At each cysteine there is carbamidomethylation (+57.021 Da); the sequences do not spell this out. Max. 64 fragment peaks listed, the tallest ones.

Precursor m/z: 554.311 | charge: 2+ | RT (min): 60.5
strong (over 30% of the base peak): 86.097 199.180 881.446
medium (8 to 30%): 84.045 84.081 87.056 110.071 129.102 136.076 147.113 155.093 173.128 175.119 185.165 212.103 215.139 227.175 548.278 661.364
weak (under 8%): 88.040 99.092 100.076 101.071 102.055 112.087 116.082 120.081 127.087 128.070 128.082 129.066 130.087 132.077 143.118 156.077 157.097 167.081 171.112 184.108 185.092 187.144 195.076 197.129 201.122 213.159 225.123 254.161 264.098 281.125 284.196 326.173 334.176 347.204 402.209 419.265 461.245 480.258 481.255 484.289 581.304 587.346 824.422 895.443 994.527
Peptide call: ILGYISTGQR (0.99)
Molecular formula: C49H82N14O15 | Explained intensity: 50% | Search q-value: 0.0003 | Source protein: aldehyde dehydrogenase (NAD(+)) (ALDH2, A0A674GIA8) | Position in protein: 373-382 | Residues whose order the peaks leave open: T7-Q9
Interpreted peaks: 86.097 = Imm-L/I, 199.180 = a2, 881.446 = y8, 175.119 = y1, 227.175 = b2, 136.076 = Imm-Y, 548.278 = y5, 173.128 = internal IS-CO, 661.364 = y6, 84.045 = Imm-Q-NH3, 284.196 = b3, 201.122 = internal IS, 994.527 = y9, 171.112 = internal LG, 101.071 = Imm-Q, 334.176 = internal LGY, 143.118 = internal LG-CO, 112.087 = Imm-R-NH3, 461.245 = y4, 824.422 = y7

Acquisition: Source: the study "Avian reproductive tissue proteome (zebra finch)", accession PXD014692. Sample origin: Taeniopygia guttata. Sample details: run type: fraction series; extract: RIPA buffer protein extract, SDS-PAGE in-gel tryptic digest. Digestion was done with trypsin. Precursors were fragmented using HCD; instrument: Q Exactive.